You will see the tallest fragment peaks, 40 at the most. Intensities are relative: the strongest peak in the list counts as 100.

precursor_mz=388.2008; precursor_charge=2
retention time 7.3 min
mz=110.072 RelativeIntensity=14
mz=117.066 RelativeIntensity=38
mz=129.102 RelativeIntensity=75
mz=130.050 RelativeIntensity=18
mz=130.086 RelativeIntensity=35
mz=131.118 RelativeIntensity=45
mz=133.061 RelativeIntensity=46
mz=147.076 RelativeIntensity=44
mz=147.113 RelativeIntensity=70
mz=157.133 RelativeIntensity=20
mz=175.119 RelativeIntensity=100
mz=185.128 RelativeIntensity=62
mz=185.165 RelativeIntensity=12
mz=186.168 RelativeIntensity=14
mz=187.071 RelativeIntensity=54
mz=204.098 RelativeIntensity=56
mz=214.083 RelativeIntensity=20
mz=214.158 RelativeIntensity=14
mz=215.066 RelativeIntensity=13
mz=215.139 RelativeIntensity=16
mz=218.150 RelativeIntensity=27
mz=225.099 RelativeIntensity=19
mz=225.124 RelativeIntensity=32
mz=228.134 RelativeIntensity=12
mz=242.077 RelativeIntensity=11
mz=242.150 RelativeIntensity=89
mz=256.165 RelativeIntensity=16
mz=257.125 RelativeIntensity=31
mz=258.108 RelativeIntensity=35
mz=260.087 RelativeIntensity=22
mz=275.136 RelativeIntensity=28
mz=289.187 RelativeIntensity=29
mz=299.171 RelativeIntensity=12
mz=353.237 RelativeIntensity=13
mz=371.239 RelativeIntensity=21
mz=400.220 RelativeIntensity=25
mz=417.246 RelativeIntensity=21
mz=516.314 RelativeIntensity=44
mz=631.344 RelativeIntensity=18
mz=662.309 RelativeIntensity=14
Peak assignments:
- 117.066: a1
- 129.102: y1-H2O
- 130.086: y1-NH3
- 147.113: y1
- 218.150: y2
- 242.077: b2-H2O
- 260.087: b2
- 289.187: y3
- 299.171: VQA internal
- 400.220: y4-NH3
- 417.246: y4
- 516.314: y5
- 631.344: y6
Possible identities: {"[Carbamidomethyl]-SDVQAAK": "80%", "other": "20%"}
Precursor neutral mass: 774.387 Da

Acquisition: The proteins were cleaved with trypsin. Recorded on Q Exactive.